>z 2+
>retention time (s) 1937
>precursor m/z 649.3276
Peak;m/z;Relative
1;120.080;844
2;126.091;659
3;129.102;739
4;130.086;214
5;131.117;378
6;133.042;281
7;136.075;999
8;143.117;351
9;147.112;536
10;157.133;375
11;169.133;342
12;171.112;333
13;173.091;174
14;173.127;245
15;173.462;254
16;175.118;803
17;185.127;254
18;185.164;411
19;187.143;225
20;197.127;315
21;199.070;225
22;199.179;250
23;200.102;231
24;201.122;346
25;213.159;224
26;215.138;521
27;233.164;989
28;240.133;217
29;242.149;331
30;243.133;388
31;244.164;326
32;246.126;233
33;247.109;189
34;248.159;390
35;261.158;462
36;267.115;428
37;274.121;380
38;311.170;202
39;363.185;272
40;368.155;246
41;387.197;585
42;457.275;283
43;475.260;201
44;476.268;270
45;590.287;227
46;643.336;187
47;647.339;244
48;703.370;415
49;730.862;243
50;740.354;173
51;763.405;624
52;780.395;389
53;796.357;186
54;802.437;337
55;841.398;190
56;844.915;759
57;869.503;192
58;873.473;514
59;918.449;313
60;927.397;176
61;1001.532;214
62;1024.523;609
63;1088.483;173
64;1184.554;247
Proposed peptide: IC[Carbamidomethyl]GNYTIIDTK (99%)
Formula: C56H92N14O19S
Monoisotopic mass: 1296.6384 Da
Share of listed intensity explained: 22%
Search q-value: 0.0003
Order not shown by the fragments: G3-I7
Peaks accounted for:
136.075 imm Y
129.102 y1-H2O
1024.523 y9
147.112 y1
248.159 y2
274.121 b2
133.042 imm C(cam)
363.185 y3
476.268 y4
1184.554 y10
246.126 a2
130.086 y1-NH3

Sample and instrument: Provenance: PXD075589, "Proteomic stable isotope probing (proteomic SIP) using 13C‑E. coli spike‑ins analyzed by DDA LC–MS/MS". The digest was prepared with trypsin. Tandem mass spectra were obtained on Orbitrap Fusion by means of HCD fragmentation.